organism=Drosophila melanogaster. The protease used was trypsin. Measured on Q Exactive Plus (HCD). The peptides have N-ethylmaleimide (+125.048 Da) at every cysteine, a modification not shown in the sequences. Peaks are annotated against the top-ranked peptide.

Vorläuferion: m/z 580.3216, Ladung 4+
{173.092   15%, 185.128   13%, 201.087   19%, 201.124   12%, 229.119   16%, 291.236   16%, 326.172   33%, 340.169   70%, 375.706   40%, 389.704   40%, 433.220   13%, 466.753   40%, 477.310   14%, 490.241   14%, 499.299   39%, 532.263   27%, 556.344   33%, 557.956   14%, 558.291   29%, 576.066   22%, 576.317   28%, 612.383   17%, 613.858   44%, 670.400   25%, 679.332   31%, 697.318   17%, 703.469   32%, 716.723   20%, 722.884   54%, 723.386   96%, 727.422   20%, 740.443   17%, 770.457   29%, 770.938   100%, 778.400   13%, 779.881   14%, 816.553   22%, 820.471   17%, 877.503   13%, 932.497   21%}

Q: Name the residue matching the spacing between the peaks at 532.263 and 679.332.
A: They sit 147.069 apart, and that matches phenylalanine (F) (residue mass 147.068).

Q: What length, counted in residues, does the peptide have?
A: 21 residues in total.

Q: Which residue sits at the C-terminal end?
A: K (lysine).

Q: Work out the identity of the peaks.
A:
291.236 → y2 +K(+8)K(+8)
703.469 → y6
816.553 → y7 +L
477.310 → y8^2+ +H
556.344 → y10^2+ +GT
613.858 → y11^2+ +D
670.400 → y12^2+ +I
727.422 → y13^2+ +N
770.938 → y14^2+ +S
820.471 → y15^2+ +V
716.723 → y19^3+
532.263 → b5
679.332 → b6 +F
340.169 → b6^2+
778.400 → b7 +V
389.704 → b7^2+
433.220 → b8^2+ +S
490.241 → b9^2+ +N
576.066 → precursor-NH3^4+
173.092 → int. AE-CO
185.128 → int. LA
201.087 → int. AE
201.124 → int. ID-CO
229.119 → int. ID
576.317 → precursor-NH3^4+ M+1

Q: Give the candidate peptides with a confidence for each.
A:
#1 GLHSHFVSNIDGTHLAEVLK(+8)K(+8) (prob. 99%)

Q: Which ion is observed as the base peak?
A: m/z: 770.938 | Ion: y14^2+ | Description: the last 14 residues (SNIDGTHLAEVLKK), charge 2+

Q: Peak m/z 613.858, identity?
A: The m/z 613.858 peak is y11^2+, meaning the last 11 residues (DGTHLAEVLKK), charge 2+.

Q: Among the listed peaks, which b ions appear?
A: b5, b6, b7, b8 and b9.